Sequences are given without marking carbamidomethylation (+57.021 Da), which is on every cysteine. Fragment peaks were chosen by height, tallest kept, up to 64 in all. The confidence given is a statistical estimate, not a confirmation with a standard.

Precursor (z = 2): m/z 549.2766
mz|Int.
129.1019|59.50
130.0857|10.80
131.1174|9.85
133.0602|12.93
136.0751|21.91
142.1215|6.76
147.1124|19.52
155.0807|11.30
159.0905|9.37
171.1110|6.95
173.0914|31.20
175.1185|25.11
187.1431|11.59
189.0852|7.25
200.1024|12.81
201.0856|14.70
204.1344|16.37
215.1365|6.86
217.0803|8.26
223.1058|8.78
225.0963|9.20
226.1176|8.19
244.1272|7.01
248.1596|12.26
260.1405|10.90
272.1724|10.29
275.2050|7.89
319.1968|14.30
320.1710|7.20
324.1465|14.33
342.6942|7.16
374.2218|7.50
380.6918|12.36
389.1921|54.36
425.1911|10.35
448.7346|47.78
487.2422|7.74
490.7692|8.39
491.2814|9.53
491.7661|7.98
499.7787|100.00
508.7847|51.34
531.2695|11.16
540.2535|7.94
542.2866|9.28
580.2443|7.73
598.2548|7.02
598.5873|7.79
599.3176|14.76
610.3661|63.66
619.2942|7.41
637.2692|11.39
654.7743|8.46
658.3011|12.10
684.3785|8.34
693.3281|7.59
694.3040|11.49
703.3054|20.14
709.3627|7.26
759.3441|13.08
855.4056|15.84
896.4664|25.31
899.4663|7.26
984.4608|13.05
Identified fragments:
* 147.11 = y1 +K
* 248.16 = y2 +T
* 709.36 = y7
* 984.46 = y10 +GSM
* 171.11 = b2 +IG
* 389.19 = b4 +SM
* 129.10 = y1-H2O
* 130.09 = y1-NH3
Proposed sequence: IGSMSSVTSTK
ID confidence: strong
Close rivals: n/a
PTMs: none; Error: -4.3 ppm; Share of listed intensity explained: 18%; Cleavages seen: 5 of 10; Measured neutral mass: 1096.539 Da; Order taken from the database: S3-M4, S5-S9

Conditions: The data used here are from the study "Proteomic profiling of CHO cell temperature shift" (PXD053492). The sample derives from Cricetulus griseus. Conditions of this sample: strain: CHO-K1 (monoclonal antibody producing); material: cells; medium: SFM-II; treatment: temperature shift to 31 °C. enzyme=trypsin. Acquisition: HCD on Orbitrap Eclipse.